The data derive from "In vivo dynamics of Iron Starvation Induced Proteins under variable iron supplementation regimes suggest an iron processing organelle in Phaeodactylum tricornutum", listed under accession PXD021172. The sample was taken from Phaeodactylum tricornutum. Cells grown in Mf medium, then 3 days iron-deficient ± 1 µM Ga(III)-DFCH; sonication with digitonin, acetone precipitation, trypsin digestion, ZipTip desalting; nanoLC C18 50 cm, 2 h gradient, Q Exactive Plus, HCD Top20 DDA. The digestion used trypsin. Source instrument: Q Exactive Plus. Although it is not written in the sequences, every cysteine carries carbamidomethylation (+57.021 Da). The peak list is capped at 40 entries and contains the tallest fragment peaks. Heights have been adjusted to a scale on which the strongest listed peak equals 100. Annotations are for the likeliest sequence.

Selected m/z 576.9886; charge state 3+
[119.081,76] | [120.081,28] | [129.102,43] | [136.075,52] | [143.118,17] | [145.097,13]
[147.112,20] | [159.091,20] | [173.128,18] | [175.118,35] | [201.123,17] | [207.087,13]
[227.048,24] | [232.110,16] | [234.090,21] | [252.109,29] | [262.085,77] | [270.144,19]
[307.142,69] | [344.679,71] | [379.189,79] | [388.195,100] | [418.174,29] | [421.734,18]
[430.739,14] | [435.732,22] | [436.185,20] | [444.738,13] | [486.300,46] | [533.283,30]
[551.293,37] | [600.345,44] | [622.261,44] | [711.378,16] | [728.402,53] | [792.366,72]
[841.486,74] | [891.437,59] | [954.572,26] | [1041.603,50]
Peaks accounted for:
- 175.118: y1
- 486.300: y4
- 600.345: y5
- 728.402: y6
- 841.486: y7
- 954.572: y8
- 1041.603: y9
- 252.109: b2
- 551.293: b5
- 344.679: b6++
- 388.195: b7++
- 444.738: b8++
- 711.378: y6-NH3
- 533.283: b5-H2O
- 379.189: b7-H2O++
- 435.732: b8-H2O++
- 173.128: int(SI-CO)
- 201.123: int(SI)
Candidates:
1. HNVSIHSILQNPITR, probability 0.99
Modifications: none; Theoretical neutral mass: 1727.9431 Da; Mass error: +0.5 ppm; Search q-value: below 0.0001; Measured neutral mass: 1727.944 Da; Order not fixed by the main ion series: H1-N2, V3-I5, P12-T14
Apparently also in the isolation window: TCVGIWECK (2+, m/z 576.76): y1 147.112, b2 262.085, y2 307.142, b4 418.174, y3 436.185, y4 622.261, y6 792.366, y7 891.437